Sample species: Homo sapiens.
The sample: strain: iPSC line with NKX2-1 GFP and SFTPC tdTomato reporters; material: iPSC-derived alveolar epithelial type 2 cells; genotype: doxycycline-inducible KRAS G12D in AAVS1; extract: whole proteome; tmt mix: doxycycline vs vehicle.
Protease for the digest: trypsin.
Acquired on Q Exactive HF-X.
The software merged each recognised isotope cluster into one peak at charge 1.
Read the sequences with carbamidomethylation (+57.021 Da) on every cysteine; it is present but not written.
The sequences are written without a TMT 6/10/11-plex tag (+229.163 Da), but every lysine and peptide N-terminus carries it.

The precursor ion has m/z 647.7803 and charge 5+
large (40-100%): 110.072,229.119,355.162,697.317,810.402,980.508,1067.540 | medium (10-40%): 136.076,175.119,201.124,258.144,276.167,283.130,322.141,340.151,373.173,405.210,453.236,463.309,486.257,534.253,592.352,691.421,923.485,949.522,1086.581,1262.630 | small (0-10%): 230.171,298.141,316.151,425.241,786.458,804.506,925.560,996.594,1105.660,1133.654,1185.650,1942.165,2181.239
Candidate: NLLESYHVPELIKDAHLLVESK (fairly confident)
Intensity explained: 17%; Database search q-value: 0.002; Source protein: Leucine-rich PPR motif-containing protein, mitochondrial (LRPPRC, P42704); Position in protein: 628-649; Species: Homo sapiens; Measured neutral mass: 3233.865 Da
Ion assignments: 110.072 -> immonium H, 136.076 -> immonium Y, 230.171 -> tag ion, 463.309 -> y(2), 592.352 -> y(3), 691.421 -> y(4), 786.458 -> b(5), 804.506 -> y(5), 949.522 -> b(6), 1086.581 -> b(7), 1185.650 -> b(8), 2181.239 -> b(15)